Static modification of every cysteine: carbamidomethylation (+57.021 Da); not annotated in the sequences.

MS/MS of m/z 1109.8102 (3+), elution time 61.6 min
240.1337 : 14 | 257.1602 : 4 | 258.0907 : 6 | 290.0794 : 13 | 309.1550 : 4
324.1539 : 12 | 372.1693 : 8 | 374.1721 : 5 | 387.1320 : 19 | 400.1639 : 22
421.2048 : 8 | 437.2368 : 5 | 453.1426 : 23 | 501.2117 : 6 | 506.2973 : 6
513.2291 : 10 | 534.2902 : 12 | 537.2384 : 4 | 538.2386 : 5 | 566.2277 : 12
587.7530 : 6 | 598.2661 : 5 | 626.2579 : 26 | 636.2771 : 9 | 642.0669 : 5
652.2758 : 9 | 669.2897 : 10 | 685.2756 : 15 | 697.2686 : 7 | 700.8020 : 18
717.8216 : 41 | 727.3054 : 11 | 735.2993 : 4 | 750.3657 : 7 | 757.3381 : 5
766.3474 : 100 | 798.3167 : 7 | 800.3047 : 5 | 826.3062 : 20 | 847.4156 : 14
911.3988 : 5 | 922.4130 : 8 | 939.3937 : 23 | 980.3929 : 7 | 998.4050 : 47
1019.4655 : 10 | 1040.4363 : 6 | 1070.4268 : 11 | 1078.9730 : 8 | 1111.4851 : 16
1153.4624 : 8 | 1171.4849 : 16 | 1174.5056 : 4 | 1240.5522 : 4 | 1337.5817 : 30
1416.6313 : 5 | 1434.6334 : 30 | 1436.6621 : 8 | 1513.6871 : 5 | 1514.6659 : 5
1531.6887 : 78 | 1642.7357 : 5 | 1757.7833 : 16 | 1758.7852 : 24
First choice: CEYLMELMTPAACPEPPPELPTDGDHDEL - 99%
Formula: C142H215N33O51S4 | Mass error: -1.2 ppm | Backbone bonds with an ion: 17 of 28 | Organism: Canis lupus | Observed mass: 3326.409 Da | Order not shown by the fragments: C1-E2, P10-C13, P14-E15, P18-E19, P21-T22, G24-D25, H26-L29
Marked peaks: 766.3474 -> y14++, 1531.6887 -> y14, 998.4050 -> y9, 717.8216 -> y13++, 1337.5817 -> y12, 1434.6334 -> y13, 626.2579 -> internal PAACPE, 1758.7852 -> y16 isotope, 453.1426 -> b3, 939.3937 -> b7, 400.1639 -> internal PAAC, 826.3062 -> b6, 387.1320 -> internal CPE, 1757.7833 -> y16, 1111.4851 -> y10, 1171.4849 -> b9, 685.2756 -> y6, 240.1337 -> internal PAA, 290.0794 -> b2, 534.2902 -> internal PPPEL, 566.2277 -> b4, 324.1539 -> internal PEP, 1070.4268 -> b8, 513.2291 -> y4, 669.2897 -> y12++, 1078.9730 -> y20++, 421.2048 -> internal PEPP, 1153.4624 -> b9-H2O, 798.3167 -> a6, 980.3929 -> y9-H2O, 697.2686 -> b5, 258.0907 -> internal CP, 757.3381 -> y14-H2O++, 911.3988 -> a7, 800.3047 -> y7, 374.1721 -> internal LME, 437.2368 -> internal PPEL, 1513.6871 -> y14-H2O, 1416.6313 -> y13-H2O, 537.2384 -> internal EYLM

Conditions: Sample source (organism): Canis lupus lupus. Experimental condition: material: periodontal ligament stem cells. Proteins were proteolysed with trypsin. The instrument was Q Exactive.